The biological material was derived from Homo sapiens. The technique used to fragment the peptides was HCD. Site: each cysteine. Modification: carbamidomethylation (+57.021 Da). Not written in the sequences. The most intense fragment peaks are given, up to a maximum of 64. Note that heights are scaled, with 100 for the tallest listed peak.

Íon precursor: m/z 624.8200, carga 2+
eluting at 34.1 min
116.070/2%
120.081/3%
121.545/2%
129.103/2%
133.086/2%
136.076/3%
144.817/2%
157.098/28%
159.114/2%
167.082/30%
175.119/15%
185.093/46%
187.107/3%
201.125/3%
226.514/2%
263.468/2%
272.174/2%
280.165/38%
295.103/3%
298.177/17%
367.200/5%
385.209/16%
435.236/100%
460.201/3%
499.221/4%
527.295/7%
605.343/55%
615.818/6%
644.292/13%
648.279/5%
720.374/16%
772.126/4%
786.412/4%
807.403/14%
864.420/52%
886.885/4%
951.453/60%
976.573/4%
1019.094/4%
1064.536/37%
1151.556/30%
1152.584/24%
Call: PSLSGSDGIPYR (probable)
PTMs: none
Formula: C54H85N15O19
Theoretical neutral mass: 1247.6146 Da
Error: +8.7 ppm
Share of listed intensity explained: 82%
Backbone bonds with an ion: 8 of 11
Protein: Ephrin type-A receptor 1 (EPHA1, P21709)
Protein's organism: Homo sapiens
Measured neutral mass: 1247.625 Da
Residues whose order the peaks leave open: P1-S2, G8-I9, P10-Y11
Marked peaks: 136.076 = imm(Y); 157.098 = a2; 167.082 = b2-H2O; 175.119 = y1; 185.093 = b2; 201.125 = SL internal; 280.165 = b3-H2O; 298.177 = b3; 367.200 = b4-H2O; 385.209 = b4; 435.236 = y3; 605.343 = y5; 615.818 = prec-H2O^2; 644.292 = b7; 720.374 = y6; 807.403 = y7; 864.420 = y8; 951.453 = y9; 1064.536 = y10